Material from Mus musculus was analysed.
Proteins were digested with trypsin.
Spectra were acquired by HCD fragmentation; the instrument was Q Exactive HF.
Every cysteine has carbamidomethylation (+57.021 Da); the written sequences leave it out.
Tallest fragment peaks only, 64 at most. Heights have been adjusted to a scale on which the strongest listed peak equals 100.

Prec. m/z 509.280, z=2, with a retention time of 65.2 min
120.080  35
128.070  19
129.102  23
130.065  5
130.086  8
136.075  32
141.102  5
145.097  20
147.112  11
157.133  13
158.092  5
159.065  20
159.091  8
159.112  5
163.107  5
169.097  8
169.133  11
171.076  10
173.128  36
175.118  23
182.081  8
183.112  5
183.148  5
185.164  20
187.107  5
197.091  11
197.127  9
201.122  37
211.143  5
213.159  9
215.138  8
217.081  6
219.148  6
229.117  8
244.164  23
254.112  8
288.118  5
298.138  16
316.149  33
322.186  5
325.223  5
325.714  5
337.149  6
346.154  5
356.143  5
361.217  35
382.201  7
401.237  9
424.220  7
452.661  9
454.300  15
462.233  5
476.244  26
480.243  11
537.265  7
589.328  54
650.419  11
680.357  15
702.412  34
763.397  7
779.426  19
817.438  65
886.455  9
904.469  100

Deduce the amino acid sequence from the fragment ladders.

The 2+ precursor at m/z 509.280 corresponds to a neutral mass of 1016.545 Da.

y ladder (C-terminus first), start = water + proton (19.018):
y1 175.118: +156.100 = R
y ion 361.217: +186.099 = perhaps W, or S + V (order unknown)
y ion 476.244: +115.027 = a mass that would fit D
y ion 589.328: +113.084 = L/I
y ion 702.412: +113.084 = L/I
y ion 817.438: +115.026 = D
y ion 904.469: +87.031 = S
Subtracting the last y ion from MH+: 113.08 = L/I

b series, N-terminal end first, starting from the mass of a proton (1.007):
b2 201.122: +200.115 = perhaps L/I + S, or T + V (order unknown)
b3 316.149: +115.027 = D

Sequence with mass gaps: LSDLL<115.027><186.099>R. L = Leu or Ile.

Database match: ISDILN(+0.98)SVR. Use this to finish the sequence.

The gap of 115.027 is N(+0.98), calculated 115.027.
The gap of 186.099 is SV, calculated 186.100.
The whole peptide comes to 1016.550 Da, against 1016.545 measured.

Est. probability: 99%
Peak annotations: y(1) at 175.118, y(3) at 361.217, y(4) at 476.244, y(5) at 589.328, y(6) at 702.412, y(7) at 817.438, y(8) at 904.469, b(2) at 201.122, b(3) at 316.149, y(1)-NH3 at 158.092, y(8)-H2O at 886.455, b(2)-H2O at 183.112, b(3)-H2O at 298.138, a(2) at 173.128, int(SV-CO) at 159.112, int(SV-H2O) at 169.097, int(SV) at 187.107, int(DI) at 229.117